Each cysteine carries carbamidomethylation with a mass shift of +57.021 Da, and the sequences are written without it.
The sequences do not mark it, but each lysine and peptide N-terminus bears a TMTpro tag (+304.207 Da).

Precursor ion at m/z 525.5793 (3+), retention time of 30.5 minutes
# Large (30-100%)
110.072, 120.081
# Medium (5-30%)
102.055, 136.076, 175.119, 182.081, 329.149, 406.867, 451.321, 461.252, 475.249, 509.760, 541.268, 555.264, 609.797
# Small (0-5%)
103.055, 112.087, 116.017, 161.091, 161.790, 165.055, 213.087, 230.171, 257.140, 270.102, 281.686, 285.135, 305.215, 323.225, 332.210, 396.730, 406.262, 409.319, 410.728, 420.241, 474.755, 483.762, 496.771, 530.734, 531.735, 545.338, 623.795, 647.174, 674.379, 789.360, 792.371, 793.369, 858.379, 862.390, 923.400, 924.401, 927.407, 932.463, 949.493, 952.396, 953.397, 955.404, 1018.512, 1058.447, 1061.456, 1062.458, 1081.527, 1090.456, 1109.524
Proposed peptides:
1. TREEECHFY - almost certain, 99%
Modifications: only the fixed ones | Elemental formula: C62[13C]7H100N16[15N]2O22S | Mass error: +0.3 ppm | Matched intensity: 63% | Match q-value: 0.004 | Source protein: Peroxiredoxin-4 (PRDX4, Q13162) | Protein positions: 46-54 | Protein's organism: Homo sapiens | Measured neutral mass: 1573.716 Da | Termini: one end was not made by the enzyme | Order taken from the database: none
Assignments: 102.055 [imm. E] | 110.072 [imm. H] | 112.087 [imm. R-NH3] | 120.081 [imm. F] | 136.076 [imm. Y] | 182.081 [y1] | 257.140 [internal HF-CO] | 281.686 [b2^2] | 285.135 [internal HF] | 305.215 [whole tag] | 329.149 [y2] | 406.262 [b1] | 410.728 [b4^2] | 475.249 [b5^2] | 545.338 [b2-NH3] | 555.264 [b6^2] | 623.795 [b7^2] | 674.379 [b3-NH3] | 932.463 [b5-NH3] | 949.493 [b5] | 1081.527 [a6] | 1109.524 [b6]

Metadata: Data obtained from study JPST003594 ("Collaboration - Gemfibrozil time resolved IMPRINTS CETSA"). Sample species: Homo sapiens. Sample details: strain: PC3; fraction: 18. The peptides result from digestion with trypsin. Data were collected with HCD fragmentation on Q Exactive.